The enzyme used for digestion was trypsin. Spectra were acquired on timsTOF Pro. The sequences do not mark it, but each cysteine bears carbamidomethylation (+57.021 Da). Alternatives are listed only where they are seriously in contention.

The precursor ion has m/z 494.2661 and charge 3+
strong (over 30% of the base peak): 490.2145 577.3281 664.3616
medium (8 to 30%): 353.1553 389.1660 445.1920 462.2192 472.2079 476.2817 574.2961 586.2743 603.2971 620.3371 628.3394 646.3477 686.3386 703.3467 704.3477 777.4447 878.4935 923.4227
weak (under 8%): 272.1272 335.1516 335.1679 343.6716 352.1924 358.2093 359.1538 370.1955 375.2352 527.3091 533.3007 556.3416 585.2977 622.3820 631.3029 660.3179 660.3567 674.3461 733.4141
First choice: TNHHLTISTTSIR
P(correct): 0.99
Not ruled out: none in contention
Elemental formula: C62H105N21O21
Error: -2.0 ppm
Share of listed intensity explained: 69%
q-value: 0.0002
Neutral mass: 1479.776 Da
Residues whose order the peaks leave open: T1-H3, S11-R13
Peaks accounted for: 375.2352 (y3) | 476.2817 (y4) | 577.3281 (y5) | 664.3616 (y6) | 777.4447 (y7) | 878.4935 (y8) | 353.1553 (b3) | 490.2145 (b4) | 603.2971 (b5) | 704.3477 (b6) | 358.2093 (y3-NH3) | 646.3477 (y6-H2O) | 472.2079 (b4-H2O) | 586.2743 (b5-NH3) | 686.3386 (b6-H2O) | 343.6716 (b6-H2O++) | 462.2192 (a4) | 389.1660 (internal NHH)